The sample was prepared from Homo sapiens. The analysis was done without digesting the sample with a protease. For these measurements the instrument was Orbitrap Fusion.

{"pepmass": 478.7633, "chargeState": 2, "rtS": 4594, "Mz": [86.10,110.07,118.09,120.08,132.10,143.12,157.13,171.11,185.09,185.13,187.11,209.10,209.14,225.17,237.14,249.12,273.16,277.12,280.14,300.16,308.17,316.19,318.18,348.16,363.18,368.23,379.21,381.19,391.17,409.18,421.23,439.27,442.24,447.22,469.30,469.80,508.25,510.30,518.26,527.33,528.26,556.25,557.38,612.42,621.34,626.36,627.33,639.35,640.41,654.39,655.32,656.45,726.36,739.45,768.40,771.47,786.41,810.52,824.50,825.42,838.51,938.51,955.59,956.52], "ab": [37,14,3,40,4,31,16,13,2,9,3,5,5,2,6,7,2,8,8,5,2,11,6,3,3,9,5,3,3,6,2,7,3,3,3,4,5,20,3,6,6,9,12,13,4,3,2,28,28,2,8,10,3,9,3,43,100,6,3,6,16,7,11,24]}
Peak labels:
786.41,y7
120.08,F immonium
86.10,L/I immonium
143.12,a2
639.35,y6
956.52,parent
510.30,y5
110.07,H immonium
171.11,b2
368.23,y3
280.14,int AAH
277.12,int FE
249.12,int FE-CO
439.27,y4
409.18,int EAAH
318.18,b3
237.14,int HV
825.42,b8
379.21,int AAHV
209.14,int HV-CO
209.10,int AH
132.10,y1
621.34,y6-H2O
447.22,b4
348.16,int FEA
726.36,b7
518.26,b5
768.40,y7-H2O
308.17,int AHV
Candidates, best first:
1) GLFEAAHVL: 99%
Modified residues: none; Formula: C45H69N11O12; Calculated monoisotopic mass: 955.5127 Da; Mass error: -0.7 ppm; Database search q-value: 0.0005; Neutral mass: 955.512 Da; Residues whose order the peaks leave open: G1-L2